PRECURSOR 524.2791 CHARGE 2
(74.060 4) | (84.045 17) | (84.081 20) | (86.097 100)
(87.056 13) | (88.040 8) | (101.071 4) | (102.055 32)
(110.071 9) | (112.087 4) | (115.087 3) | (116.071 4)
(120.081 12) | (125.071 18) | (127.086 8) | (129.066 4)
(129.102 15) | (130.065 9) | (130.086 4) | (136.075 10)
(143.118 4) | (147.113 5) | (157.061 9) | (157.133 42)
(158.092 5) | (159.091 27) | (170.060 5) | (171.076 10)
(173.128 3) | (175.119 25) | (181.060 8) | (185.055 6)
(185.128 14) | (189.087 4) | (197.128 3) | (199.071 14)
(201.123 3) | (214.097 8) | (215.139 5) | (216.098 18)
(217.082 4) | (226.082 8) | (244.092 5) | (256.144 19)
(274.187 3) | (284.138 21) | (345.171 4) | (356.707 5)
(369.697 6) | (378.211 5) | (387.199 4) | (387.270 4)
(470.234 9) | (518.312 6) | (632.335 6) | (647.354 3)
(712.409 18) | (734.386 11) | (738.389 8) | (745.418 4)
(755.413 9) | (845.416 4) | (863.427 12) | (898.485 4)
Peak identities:
175.119  y1
274.187  y2
387.270  y3
518.312  y4
647.354  y5
734.386  y6
863.427  y7
185.128  b2
158.092  y1-17
845.416  y7-18
157.133  a2
84.045  immonium E-18
86.097  immonium L/I
102.055  immonium E
112.087  immonium R-17
Suggested sequence: ALESEMLVR
Chance of being right: 99%
Mods: none | Error: +0.6 ppm | Explained intensity: 41%

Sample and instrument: The protease here was trypsin. Spectra were acquired by HCD fragmentation.